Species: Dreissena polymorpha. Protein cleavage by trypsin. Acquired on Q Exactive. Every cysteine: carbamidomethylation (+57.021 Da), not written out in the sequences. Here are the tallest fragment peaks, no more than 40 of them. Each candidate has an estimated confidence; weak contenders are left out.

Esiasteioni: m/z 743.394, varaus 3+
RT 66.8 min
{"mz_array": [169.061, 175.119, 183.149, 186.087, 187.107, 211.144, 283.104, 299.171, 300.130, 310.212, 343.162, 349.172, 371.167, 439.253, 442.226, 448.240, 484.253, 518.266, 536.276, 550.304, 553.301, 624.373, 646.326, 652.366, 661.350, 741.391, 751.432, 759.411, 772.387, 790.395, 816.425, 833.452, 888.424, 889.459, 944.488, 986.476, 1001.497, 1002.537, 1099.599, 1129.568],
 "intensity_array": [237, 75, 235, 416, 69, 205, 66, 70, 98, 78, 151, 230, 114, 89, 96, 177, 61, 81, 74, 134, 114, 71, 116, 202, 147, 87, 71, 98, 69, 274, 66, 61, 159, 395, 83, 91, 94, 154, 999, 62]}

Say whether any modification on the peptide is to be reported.
Yes, specifically oxidation on M8.

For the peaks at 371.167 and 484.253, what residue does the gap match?
Delta = 113.086; match: leucine or isoleucine (L/I) (residue mass 113.084).

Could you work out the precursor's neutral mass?
That works out to 2227.160 Da: (m/z − 1.00728) × 3.

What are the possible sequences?
GQNALKEM[Oxidation]LQPLVENVVSDK
Confidence: 99%

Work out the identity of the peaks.
| m/z | ion |
|---|---|
| 169.061 | b2-NH3 |
| 183.149 | internal PL-CO |
| 186.087 | b2 |
| 187.107 | internal VS |
| 211.144 | internal PL |
| 283.104 | b3-NH3 |
| 299.171 | internal NAL |
| 300.130 | b3 |
| 310.212 | internal PLV |
| 343.162 | internal VEN |
| 349.172 | y3 |
| 371.167 | b4 |
| 439.253 | internal PLVE |
| 442.226 | internal VENV |
| 448.240 | y4 |
| 484.253 | b5 |
| 518.266 | internal LKEM[Oxidation] |
| 550.304 | y10²⁺ |
| 553.301 | internal PLVEN |
| 652.366 | internal PLVENV |
| 661.350 | y6 |
| 741.391 | b7 |
| 772.387 | y7-H2O |
| 790.395 | y7 |
| 888.424 | b8 |
| 889.459 | y8 |
| 1099.599 | y10 |
| 1129.568 | b10 |

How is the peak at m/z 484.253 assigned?
Peak m/z 484.253 -> b5: the first 5 residues (GQNAL), charge 1+.

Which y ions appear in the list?
y3, y4, y6, y7, y8 and y10.